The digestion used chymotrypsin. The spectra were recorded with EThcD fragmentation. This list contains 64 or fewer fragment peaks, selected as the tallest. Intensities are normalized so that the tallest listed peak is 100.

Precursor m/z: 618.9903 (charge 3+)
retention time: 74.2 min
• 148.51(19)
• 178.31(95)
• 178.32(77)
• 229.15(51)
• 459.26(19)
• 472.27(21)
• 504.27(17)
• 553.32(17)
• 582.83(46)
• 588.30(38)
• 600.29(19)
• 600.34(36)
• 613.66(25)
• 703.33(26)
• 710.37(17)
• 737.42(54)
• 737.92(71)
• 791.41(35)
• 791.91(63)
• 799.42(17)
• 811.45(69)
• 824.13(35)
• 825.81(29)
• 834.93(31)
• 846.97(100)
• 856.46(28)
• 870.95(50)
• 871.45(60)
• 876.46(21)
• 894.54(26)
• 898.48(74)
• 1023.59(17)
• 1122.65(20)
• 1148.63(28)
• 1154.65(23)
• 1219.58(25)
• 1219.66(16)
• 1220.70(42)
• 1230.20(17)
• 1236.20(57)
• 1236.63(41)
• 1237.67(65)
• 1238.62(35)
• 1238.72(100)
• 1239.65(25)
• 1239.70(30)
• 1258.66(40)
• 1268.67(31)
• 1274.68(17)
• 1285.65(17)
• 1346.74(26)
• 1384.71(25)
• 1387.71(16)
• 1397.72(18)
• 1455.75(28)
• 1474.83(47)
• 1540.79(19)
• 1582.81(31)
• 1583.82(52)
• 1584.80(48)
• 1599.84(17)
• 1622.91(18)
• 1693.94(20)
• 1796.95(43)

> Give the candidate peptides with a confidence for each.
#1 SVASPEDLTDPRVAERL (prob. 0.99)

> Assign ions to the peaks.
z14++ isotope = 791.91 | c16++ isotope = 871.45 | z14+H isotope = 1583.82 | c16++ = 870.95 | c15 = 1584.80 | c6 = 588.30 | z14++ = 791.41 | z14+H = 1582.81 | y15++ = 834.93 | z11 = 1268.67 | c14 = 1455.75 | c7 = 703.33 | c13 = 1384.71 | z10+H = 1154.65 | z4 = 472.27 | z16++ = 876.46 | c5 = 459.26 | z12 = 1397.72 | y14++ = 799.42 | c12 = 1285.65